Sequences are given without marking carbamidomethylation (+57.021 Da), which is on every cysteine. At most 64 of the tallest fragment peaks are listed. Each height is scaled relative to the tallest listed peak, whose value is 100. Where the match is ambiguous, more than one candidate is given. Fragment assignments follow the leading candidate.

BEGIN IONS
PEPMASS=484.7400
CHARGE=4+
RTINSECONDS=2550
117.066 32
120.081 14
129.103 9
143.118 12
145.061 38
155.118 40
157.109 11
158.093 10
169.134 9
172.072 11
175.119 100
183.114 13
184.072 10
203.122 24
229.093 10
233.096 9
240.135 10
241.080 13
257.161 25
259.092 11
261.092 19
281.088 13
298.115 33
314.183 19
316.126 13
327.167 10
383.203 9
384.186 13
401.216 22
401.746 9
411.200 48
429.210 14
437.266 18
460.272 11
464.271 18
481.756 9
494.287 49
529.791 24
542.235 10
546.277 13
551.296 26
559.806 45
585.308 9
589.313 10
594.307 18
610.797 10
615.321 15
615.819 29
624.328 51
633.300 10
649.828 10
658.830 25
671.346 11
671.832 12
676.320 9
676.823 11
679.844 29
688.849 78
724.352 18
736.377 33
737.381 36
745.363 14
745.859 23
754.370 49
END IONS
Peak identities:
175.119 → y1
401.746 → y6^2
437.266 → y7^2
494.287 → y8^2
559.806 → y9^2
624.328 → y10^2
688.849 → y11^2
754.370 → y12^2
145.061 → b2
316.126 → b5
429.210 → b6
157.109 → y1-18
158.093 → y1-17
551.296 → y9-17^2
615.321 → y10-18^2
615.819 → y10-17^2
679.844 → y11-18^2
745.363 → y12-18^2
745.859 → y12-17^2
184.072 → b3-18
298.115 → b5-18
411.200 → b6-18
542.235 → b7-18
117.066 → a2
401.216 → a6
172.072 → int. GGG
229.093 → int. GGGG
233.096 → int. ME-28
241.080 → int. EE-18
259.092 → int. EE
261.092 → int. ME
Possible peptides:
1. SGGGGLMEEMNAMLARRR | 99%
Precursor error: +3.7 ppm
Matched intensity: 62%
Backbone bonds with an ion: 10 of 17
Source protein: Vasodilator-stimulated phosphoprotein (VASP, P50552)
Position in protein: 258-275
Taxon: Homo sapiens
Observed mass: 1934.931 Da
Residues the ladder does not order: S1-G2, M13-R17

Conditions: The specimen is from Homo sapiens. For digestion, trypsin was used. Precursors were fragmented using HCD.